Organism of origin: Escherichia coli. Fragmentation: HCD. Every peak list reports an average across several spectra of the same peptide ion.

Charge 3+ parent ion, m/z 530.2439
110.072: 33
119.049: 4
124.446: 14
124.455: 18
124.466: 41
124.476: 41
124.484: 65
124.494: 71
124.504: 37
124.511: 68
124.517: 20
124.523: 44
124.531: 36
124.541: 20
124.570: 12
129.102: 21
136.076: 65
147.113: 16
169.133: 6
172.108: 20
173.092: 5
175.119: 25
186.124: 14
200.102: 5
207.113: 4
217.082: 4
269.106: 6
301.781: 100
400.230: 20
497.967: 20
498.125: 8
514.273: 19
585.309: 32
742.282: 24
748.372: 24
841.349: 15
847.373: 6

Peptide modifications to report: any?
None.

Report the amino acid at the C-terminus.
Arginine [R].

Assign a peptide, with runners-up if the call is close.
MHGTEGEVYANPQR (prob. 99%)

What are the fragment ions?
136.08 -> imm. Y; 110.07 -> imm. H; 585.31 -> y5; 175.12 -> y1; 748.37 -> y6; 742.28 -> b7; 400.23 -> y3; 514.27 -> y4; 841.35 -> b8; 269.11 -> b2

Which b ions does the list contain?
b2, b7 and b8.

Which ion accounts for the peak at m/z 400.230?
m/z: 400.230 | Ion: y3 | Description: the last 3 residues (PQR), charge 1+